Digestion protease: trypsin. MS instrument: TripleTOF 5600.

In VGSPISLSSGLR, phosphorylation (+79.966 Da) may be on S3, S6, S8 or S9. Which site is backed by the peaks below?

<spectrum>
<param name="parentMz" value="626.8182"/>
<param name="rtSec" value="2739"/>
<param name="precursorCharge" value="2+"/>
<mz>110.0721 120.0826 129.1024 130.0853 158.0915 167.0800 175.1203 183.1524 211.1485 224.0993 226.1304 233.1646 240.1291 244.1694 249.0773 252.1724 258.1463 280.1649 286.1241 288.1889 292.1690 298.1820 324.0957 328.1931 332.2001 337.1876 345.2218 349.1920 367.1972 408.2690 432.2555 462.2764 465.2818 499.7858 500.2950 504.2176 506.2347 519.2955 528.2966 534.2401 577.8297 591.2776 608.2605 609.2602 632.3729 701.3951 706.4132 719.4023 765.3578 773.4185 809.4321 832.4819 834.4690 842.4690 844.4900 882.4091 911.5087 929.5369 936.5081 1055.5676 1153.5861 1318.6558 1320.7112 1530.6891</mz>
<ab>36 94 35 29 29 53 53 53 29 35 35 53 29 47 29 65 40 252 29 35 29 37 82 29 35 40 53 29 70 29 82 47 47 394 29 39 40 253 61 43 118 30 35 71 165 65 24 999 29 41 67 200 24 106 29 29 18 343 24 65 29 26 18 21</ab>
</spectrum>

Ion evidence (y7 at 719.4023, y8 at 832.4819 and y9 at 929.5369) fits S3, not S6. It is S3, and not S8, that fits y5 at 519.2955, y7 at 719.4023 and y9 at 929.5369. y5 at 519.2955, y7 at 719.4023 and y9 at 929.5369: consistent with S3, not with S9. The site is S3: VGS[Phospho]PISLSSGLR.

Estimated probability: 99%
Peak labels: 129.1024 a2 | 158.0915 y1-17 | 175.1203 y1 | 258.1463 int. SGL | 324.0957 b3 | 328.1931 y3-17 | 345.2218 y3 | 432.2555 y4 | 465.2818 y9^2 | 499.7858 y10-98^2 | 506.2347 a5 | 519.2955 y5 | 528.2966 y11-98^2 | 534.2401 b5 | 577.8297 precursor-98^2 | 632.3729 y6 | 701.3951 y7-18 | 719.4023 y7 | 832.4819 y8 | 929.5369 y9 | 1055.5676 y11-98